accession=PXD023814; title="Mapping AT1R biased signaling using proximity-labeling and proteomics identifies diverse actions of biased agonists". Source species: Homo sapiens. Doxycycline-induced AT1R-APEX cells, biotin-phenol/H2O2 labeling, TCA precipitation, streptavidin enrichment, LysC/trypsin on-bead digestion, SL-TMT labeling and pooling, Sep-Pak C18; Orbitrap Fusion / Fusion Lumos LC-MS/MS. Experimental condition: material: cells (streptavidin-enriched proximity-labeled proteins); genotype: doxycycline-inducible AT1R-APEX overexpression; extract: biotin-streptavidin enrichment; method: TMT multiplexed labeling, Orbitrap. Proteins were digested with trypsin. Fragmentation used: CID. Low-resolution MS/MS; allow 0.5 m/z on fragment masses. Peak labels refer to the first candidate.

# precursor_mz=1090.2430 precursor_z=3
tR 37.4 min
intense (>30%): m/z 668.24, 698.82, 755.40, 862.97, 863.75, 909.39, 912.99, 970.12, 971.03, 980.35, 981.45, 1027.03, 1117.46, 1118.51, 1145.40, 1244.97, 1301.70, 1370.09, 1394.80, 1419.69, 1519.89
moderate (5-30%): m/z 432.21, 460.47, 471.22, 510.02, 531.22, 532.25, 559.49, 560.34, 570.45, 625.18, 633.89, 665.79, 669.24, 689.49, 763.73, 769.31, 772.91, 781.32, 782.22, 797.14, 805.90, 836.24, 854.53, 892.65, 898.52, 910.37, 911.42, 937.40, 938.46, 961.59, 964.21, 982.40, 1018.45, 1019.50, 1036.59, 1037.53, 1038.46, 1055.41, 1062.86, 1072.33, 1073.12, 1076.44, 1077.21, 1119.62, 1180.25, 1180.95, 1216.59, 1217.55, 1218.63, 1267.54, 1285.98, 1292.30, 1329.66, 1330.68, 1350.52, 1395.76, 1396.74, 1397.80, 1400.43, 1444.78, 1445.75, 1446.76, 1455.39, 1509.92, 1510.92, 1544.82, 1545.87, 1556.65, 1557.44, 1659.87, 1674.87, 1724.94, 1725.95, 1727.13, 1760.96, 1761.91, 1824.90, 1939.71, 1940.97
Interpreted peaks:
m/z 698.82: b10++
m/z 1118.51: y10
m/z 1117.46: y20++
m/z 970.12: b15++
m/z 1027.03: b16++
m/z 981.45: y9
m/z 1244.97: b20++
m/z 668.24: y6
m/z 755.40: b11++
m/z 1370.09: b22++
m/z 862.97: b13++
m/z 1419.69: b23++
m/z 1217.55: y11
m/z 772.91: y14++
m/z 910.37: y8
m/z 1445.75: y13 or b24-H2O++
m/z 665.79: y12++
m/z 781.32: y7
m/z 669.24: y6 isotope
m/z 937.40: b6 or y17++
m/z 570.45: b3
m/z 432.21: y4
m/z 982.40: y9 isotope
m/z 633.89: b9++
m/z 1036.59: b7
m/z 1330.68: y12
m/z 471.22: b2
m/z 1218.63: y11 isotope
m/z 1180.25: b19++
m/z 531.22: y5
m/z 1760.96: y16
m/z 1724.94: b13
m/z 1544.82: y14
m/z 1659.87: y15
m/z 911.42: y8 isotope
m/z 1761.91: y16 isotope
m/z 1292.30: b21-H2O++
m/z 1545.87: y14 isotope
m/z 1350.52: y24++
Candidate: (+229.16)-LQVEHTVTEEITDVDLVHAQ(+0.98)IHVAEGR (weak, 50%)